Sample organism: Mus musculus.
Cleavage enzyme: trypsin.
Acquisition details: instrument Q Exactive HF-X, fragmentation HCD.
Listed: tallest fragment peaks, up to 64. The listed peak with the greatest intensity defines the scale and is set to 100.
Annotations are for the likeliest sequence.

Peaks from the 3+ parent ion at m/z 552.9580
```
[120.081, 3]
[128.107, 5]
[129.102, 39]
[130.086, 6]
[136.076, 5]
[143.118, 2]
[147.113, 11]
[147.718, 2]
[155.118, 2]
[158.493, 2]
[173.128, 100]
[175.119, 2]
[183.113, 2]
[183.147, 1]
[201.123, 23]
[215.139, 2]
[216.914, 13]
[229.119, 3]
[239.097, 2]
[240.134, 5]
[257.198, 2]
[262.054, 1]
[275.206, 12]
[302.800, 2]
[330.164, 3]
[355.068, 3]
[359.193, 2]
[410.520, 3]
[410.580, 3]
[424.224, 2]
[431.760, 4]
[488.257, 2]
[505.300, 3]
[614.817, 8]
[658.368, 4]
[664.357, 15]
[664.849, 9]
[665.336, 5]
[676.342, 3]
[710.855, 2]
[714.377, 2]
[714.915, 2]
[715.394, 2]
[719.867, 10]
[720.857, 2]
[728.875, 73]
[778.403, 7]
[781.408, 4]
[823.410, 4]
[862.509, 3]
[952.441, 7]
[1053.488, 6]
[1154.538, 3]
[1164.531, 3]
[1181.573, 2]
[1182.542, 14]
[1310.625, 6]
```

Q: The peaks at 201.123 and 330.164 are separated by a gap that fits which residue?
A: The interval measures 129.041 and matches glutamate (E), residue mass 129.043.

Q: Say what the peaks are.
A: y1 +K 147.113 | y2 +K 275.206 | y4 +TE 505.300 | y6 +FE 781.408 | y10^2+ 614.817 | y11^2+ +V 664.357 | y12^2+ +E 728.875 | y13^2+ +V 778.403 | b2 +TV 201.123 | b3 +E 330.164 | y1-H2O 129.102 | y1-NH3 130.086 | y2-H2O 257.198 | y12-H2O^2+ 719.867 | b2-H2O 183.113 | a2 173.128 | int VE 229.119 | int TEK 359.193 | imm F 120.081 | imm Y 136.076

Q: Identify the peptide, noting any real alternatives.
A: TVEVGRAYFETEKK [high]

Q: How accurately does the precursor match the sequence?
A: The m/z should be 552.9579 in theory, so the error is +0.2 ppm.